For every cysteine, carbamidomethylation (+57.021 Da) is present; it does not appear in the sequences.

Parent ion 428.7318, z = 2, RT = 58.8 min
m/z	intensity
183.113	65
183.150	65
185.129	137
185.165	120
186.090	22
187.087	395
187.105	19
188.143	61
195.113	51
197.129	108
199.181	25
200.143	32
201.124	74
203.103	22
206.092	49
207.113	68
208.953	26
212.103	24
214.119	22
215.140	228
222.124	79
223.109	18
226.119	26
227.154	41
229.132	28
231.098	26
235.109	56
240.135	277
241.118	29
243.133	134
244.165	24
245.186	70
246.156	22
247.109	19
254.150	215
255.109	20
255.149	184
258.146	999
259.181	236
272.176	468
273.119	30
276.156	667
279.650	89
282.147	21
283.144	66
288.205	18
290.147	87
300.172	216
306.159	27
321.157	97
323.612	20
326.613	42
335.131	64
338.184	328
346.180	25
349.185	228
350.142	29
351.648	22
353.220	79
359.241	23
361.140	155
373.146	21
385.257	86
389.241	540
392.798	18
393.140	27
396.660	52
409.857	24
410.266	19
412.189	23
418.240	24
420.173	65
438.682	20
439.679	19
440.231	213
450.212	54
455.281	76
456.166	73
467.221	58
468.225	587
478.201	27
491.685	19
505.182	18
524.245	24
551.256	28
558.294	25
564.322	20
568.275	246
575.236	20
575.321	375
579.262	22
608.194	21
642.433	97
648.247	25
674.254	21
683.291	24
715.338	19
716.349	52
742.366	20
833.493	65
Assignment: [-17.0265]-QGIWIEK [70%]
Ion assignments:
  258.146 y2-H2O
  276.156 y2
  468.225 b4
  389.241 y3
  575.321 y4
  254.150 a3
  440.231 a4
  279.650 y4-NH3(2+)
  450.212 b4-H2O
  558.294 y4-NH3
  282.147 b3

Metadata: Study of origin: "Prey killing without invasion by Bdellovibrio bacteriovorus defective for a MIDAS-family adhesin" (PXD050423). Sample details: organism: Escherichia coli prey with Bdellovibrio bacteriovorus predator; strain: B. bacteriovorus HD100 Δbd0875 on E. coli S17-1; material: empty bdelloplasts enriched by Percoll gradient; genotype: predator deletion of bd0875 (MIDAS adhesin). The digestion used trypsin. Spectra from Q Exactive, fragmentation method HCD.